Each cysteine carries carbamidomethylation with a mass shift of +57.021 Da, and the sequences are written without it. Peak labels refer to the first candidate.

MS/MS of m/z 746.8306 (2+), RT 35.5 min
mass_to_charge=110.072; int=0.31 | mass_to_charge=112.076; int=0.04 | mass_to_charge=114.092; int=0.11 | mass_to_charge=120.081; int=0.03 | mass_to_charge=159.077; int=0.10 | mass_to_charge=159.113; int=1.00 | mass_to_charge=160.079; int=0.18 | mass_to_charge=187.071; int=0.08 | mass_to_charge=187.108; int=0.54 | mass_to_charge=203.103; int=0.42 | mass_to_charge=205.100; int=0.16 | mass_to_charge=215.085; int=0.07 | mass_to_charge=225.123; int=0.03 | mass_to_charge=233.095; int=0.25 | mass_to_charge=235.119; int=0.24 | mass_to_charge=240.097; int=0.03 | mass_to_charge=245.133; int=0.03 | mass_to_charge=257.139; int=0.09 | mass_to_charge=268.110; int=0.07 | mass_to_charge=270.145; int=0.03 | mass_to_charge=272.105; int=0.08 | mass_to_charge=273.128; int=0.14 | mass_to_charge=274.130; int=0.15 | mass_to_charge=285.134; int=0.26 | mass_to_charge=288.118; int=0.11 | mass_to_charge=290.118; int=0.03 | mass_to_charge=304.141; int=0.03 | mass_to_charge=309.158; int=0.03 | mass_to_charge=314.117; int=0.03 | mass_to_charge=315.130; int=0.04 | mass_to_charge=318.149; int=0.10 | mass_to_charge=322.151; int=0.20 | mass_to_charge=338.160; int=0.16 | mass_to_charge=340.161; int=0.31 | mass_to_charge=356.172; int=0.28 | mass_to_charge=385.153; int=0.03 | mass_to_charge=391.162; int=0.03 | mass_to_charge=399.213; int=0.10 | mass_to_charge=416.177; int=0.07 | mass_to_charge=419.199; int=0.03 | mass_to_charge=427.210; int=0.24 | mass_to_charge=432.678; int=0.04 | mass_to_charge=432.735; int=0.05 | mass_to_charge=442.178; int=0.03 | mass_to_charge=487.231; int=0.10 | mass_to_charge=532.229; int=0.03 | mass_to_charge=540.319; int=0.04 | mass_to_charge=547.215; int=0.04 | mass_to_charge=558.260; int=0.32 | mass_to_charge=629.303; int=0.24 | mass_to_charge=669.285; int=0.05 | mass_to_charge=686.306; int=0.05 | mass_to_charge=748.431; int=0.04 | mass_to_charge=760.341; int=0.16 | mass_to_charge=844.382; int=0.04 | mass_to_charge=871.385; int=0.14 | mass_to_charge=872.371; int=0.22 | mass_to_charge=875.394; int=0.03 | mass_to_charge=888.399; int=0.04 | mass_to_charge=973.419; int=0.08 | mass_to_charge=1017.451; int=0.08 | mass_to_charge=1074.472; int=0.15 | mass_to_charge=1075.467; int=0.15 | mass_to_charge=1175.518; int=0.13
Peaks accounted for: 110.072: Imm-H; 120.081: Imm-F; 159.077: internal TG; 159.113: a2; 187.071: internal GE; 187.108: b2; 203.103: y2; 205.100: internal MT-CO; 215.085: internal MT-H2O; 233.095: internal MT; 235.119: internal HP; 257.139: internal FH-CO; 272.105: internal MTG-H2O; 285.134: internal FH; 288.118: internal TGE; 290.118: internal MTG; 315.130: internal GEQ; 318.149: b3; 322.151: y3-H2O; 340.161: y3; 356.172: internal AFH; 416.177: internal TGEQ; 419.199: b4; 427.210: internal AAFH; 487.231: y4; 558.260: y5; 629.303: y6; 760.341: y7; 871.385: y8-NH3; 888.399: y8; 1017.451: y9; 1074.472: y10; 1075.467: y10 M+1; 1175.518: y11
Best match: SVMTGEQMAAFHPS
Chance of being right: 0.99
Formula: C63H97N17O21S2
Matched intensity: 77%
Cleavages seen: 11 of 13

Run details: Sample organism: Homo sapiens. The method of fragmentation was HCD.